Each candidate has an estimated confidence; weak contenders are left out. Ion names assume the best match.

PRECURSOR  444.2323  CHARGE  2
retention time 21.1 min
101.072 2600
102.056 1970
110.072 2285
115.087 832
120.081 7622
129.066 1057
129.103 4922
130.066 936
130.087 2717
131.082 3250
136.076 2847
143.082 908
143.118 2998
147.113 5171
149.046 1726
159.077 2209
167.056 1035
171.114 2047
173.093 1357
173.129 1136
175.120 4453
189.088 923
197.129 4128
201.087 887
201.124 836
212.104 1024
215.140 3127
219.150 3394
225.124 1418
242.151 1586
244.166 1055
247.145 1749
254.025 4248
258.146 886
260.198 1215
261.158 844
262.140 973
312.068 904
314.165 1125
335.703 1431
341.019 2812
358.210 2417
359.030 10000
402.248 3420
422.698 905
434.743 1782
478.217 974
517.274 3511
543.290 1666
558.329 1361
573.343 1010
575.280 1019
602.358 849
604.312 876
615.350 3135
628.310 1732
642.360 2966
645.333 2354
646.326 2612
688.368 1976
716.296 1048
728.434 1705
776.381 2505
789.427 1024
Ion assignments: {"175.120": "y1", "402.248": "y4", "517.274": "y5", "645.333": "y6", "628.310": "y6-17", "314.165": "y6-18^2", "225.124": "b2-18", "102.056": "a1", "215.140": "a2", "101.072": "immonium Q"}
Proposed peptides: {"ELQDGGLR": "98%"}
Elemental formula: C36H62N12O14 | Error: -0.9 ppm | Bond coverage: 4 of 7 | Protein's organism: Homo sapiens | Neutral mass: 886.450 Da | Order taken from the database: E1-L2, G5-L7

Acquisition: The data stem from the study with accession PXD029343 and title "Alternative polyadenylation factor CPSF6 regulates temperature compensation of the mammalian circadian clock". Species: Homo sapiens. Sample details: strain: U-2 OS; material: cells. Enzymatic digestion was performed using trypsin. Spectra from Q Exactive HF, fragmentation method HCD.